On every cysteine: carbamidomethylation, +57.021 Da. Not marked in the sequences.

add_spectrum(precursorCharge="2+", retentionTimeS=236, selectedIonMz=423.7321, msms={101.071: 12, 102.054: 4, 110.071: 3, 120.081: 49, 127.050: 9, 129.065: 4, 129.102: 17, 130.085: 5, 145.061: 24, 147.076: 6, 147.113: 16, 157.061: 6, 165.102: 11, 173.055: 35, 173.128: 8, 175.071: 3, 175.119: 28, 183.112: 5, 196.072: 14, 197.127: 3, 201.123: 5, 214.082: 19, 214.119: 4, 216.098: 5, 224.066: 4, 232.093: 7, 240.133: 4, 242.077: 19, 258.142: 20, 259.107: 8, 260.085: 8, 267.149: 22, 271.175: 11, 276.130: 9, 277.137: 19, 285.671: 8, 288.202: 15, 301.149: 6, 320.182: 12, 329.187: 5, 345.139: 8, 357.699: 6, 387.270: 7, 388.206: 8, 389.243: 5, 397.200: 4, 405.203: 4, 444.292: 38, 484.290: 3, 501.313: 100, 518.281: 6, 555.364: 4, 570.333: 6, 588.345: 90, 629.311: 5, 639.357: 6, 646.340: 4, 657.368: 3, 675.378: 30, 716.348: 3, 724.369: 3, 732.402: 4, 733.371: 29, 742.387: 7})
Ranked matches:
  LSQELEK, strong, 90%
Modifications: none; Mass error: +0.2 ppm; Explained intensity: 17%; Backbone bonds with an ion: 5 of 6; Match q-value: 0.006; Measured neutral mass: 845.450 Da; Stretches of unproven order: L5-E6
What each peak is: 101.07 is imm. Q, 102.05 is imm. E, 129.10 is y1-18, 130.09 is y1-17, 147.11 is y1, 173.13 is a2, 183.11 is b2-18, 201.12 is b2, 258.14 is y2-18, 389.24 is y3, 518.28 is y4, 629.31 is y5-17, 646.34 is y5, 716.35 is y6-17, 733.37 is y6

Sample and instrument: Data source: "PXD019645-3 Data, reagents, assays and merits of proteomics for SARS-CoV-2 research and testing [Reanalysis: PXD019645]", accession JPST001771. Sample details: material: cells. Proteolysis: trypsin. Source instrument: Orbitrap Fusion Lumos.